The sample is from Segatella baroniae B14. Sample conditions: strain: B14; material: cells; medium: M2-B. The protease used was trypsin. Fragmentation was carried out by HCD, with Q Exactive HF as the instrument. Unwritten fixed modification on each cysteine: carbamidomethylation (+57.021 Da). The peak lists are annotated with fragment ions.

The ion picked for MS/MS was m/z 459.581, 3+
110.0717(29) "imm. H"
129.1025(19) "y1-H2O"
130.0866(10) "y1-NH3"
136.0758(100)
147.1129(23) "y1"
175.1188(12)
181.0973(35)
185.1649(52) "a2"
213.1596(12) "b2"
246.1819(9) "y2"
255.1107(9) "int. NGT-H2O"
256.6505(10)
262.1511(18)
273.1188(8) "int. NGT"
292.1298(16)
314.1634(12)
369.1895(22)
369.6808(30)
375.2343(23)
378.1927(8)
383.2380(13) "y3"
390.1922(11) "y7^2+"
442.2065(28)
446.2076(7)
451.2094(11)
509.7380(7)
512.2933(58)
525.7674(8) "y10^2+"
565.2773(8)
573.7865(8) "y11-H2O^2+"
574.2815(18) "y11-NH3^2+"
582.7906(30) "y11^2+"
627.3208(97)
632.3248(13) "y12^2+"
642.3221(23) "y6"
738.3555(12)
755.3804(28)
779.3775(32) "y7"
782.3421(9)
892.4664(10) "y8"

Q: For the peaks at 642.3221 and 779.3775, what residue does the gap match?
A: Subtraction gives 137.0554, which matches the residue mass of histidine (H) (137.0589).

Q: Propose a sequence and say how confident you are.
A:
#1 IVNGTLHSGDHVK (prob. 99%)

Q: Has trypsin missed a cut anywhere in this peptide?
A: No.

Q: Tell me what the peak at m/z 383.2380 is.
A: You are looking at y3 at m/z 383.2380, which corresponds to the last 3 residues (HVK), charge 1+.

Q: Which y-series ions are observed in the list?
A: y1, y2, y3, y6, y7, y8, y10, y11 and y12.

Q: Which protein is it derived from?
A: Elongation factor 4 (lepA, D8DYS9), residues 213 to 225.